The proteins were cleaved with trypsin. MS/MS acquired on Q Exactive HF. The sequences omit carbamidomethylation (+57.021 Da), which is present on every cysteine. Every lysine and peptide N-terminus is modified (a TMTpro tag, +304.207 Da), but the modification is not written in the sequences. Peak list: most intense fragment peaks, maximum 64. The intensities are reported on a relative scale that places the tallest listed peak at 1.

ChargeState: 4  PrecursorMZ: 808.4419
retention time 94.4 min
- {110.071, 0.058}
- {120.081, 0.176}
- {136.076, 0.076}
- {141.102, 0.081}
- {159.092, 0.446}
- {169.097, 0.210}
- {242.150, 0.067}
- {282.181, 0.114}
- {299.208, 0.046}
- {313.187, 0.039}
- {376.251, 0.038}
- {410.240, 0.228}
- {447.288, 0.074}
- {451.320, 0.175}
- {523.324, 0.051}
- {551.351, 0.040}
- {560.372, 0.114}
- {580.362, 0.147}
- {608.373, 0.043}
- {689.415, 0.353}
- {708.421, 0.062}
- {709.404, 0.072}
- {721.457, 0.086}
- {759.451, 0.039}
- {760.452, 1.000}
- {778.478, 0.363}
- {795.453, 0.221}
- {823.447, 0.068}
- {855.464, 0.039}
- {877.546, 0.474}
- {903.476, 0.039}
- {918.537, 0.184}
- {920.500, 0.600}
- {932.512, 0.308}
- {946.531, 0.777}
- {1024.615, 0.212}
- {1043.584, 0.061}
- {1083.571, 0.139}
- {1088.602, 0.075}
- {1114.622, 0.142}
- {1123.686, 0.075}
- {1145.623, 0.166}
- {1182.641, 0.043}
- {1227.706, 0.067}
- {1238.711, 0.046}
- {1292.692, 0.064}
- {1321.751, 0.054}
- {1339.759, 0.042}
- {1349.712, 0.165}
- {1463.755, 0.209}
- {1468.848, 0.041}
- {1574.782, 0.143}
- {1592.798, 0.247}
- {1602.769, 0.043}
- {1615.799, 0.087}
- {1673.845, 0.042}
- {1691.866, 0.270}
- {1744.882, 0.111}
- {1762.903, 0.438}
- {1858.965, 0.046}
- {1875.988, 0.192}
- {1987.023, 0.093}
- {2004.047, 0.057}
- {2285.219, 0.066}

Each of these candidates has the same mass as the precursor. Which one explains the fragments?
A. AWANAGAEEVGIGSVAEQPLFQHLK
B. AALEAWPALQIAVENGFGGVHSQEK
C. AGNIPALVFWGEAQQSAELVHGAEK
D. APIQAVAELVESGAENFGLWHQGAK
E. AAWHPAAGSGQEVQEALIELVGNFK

AALEAWPALQIAVENGFGGVHSQEK, choice B. Matched b and y ions per candidate: 3 for A, 26 for B, 4 for C, 3 for D and 4 for E.

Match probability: 99%
Ions assigned:
- b5, 760.452
- b6, 946.531
- imm. W, 159.092
- y14, 1762.903
- b4, 689.415
- y5, 932.512
- y13, 1691.866
- y12, 1592.798
- PALQ internal, 410.240
- y4, 795.453
- PA internal, 169.097
- y11, 1463.755
- y15, 1875.988
- a6, 918.537
- imm. F, 120.081
- y1, 451.320
- y8, 1145.623
- y10, 1349.712
- y2, 580.362
- y12-H2O, 1574.782
- b8, 1114.622
- PAL internal, 282.181
- b3, 560.372
- y14-H2O, 1744.882
- y16-NH3, 1987.023
- PA-CO internal, 141.102
- y7, 1088.602
- b2, 447.288
- LQ internal, 242.150
- b9, 1227.706
- y19, 2285.219
- y9, 1292.692
- y3, 708.421
- b7, 1043.584
- imm. H, 110.071
- y16, 2004.047
- PALQI internal, 523.324
- y15-NH3, 1858.965
- y13-H2O, 1673.845
- b11, 1468.848
- ALQ internal, 313.187
- b1, 376.251